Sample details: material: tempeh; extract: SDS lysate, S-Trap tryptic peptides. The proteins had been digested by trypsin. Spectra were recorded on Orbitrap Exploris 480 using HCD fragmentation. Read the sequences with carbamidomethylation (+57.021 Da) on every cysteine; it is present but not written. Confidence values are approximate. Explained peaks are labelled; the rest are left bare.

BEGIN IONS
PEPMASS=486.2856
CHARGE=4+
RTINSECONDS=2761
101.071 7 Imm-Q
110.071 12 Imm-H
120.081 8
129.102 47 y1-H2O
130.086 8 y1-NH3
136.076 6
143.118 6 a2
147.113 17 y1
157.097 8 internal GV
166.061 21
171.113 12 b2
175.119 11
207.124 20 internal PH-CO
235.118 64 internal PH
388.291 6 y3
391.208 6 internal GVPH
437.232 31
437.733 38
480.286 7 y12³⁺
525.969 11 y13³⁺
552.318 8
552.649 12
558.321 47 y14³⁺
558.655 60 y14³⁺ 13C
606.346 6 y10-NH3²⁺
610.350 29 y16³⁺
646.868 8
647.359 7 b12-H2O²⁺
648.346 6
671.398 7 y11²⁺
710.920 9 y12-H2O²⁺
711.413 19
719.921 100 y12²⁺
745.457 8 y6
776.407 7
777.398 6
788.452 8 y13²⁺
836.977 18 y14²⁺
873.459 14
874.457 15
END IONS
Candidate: LGVPHPLQQNLNKDKIK, almost certain, 99%
Mods: none
Bonds covered: 9 of 16
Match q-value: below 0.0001